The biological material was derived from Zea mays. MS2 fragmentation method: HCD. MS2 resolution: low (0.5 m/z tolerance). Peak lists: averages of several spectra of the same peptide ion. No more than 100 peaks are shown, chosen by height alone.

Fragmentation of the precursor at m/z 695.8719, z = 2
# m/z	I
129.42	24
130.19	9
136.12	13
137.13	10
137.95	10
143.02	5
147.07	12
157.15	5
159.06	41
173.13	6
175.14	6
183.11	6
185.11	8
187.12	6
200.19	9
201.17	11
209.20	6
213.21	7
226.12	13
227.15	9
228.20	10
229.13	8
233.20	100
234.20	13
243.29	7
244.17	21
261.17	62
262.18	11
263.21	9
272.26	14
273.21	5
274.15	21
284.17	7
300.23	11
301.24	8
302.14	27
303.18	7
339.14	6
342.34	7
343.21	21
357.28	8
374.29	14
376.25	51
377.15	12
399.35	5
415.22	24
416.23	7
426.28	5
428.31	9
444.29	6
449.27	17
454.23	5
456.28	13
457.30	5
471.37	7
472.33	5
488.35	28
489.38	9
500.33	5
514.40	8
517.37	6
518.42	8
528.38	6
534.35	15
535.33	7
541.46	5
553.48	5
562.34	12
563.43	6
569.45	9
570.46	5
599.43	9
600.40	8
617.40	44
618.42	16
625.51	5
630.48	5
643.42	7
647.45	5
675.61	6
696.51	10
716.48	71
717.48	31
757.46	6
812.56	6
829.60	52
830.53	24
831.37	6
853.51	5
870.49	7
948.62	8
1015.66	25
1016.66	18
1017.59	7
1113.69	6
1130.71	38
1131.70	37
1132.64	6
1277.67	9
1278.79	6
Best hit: LFDWLVENINK
Confidence: 99%
Other possibilities: none in contention
Monoisotopic mass: 1389.7293 Da
Cleavages seen: 9 of 10
What each peak is: 147.07 -> y1 | 159.06 -> immonium W | 233.20 -> a2 | 244.17 -> y2-NH3 or b2-NH3 | 261.17 -> y2 or b2 | 357.28 -> y3-NH3 | 374.29 -> y3 | 376.25 -> b3 | 377.15 -> b3 13C | 415.22 -> y7²⁺ | 471.37 -> y4-NH3 | 488.35 -> y4 | 489.38 -> y4 13C | 534.35 -> a4 | 562.34 -> b4 | 563.43 -> b4 13C | 599.43 -> y5-H2O | 617.40 -> y5 | 618.42 -> y5 13C | 647.45 -> a5 | 716.48 -> y6 | 717.48 -> y6 13C | 812.56 -> y7-NH3 | 829.60 -> y7 | 830.53 -> y7 13C | 1015.66 -> y8 | 1016.66 -> y8 13C | 1017.59 -> b8 | 1130.71 -> y9 | 1277.67 -> y10 | 1278.79 -> y10 13C